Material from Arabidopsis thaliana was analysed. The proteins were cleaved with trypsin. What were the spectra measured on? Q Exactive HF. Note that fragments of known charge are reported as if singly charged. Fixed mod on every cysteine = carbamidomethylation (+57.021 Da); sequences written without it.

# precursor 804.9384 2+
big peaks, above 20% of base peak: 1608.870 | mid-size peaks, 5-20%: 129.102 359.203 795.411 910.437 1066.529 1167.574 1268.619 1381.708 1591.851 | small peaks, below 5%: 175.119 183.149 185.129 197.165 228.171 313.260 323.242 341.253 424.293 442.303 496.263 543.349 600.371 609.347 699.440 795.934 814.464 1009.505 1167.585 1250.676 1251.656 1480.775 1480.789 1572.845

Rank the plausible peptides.
KVLTTGVN(deam)GELHPSR, very high, 99%

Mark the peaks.
175.119 y1, 359.203 y3, 496.263 y4, 609.347 y5, 795.411 y7, 910.437 y8, 1009.505 y9, 1066.529 y10, 1167.574 y11, 1268.619 y12, 1381.708 y13, 1480.775 y14, 228.171 b2, 341.253 b3, 442.303 b4, 543.349 b5, 600.371 b6, 699.440 b7, 814.464 b8, 1250.676 b12, 323.242 b3-H2O, 424.293 b4-H2O, 313.260 a3, 795.934 p-H2O++, 1608.870 p

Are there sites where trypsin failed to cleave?
Cleavage did not occur after K1; the total is 1.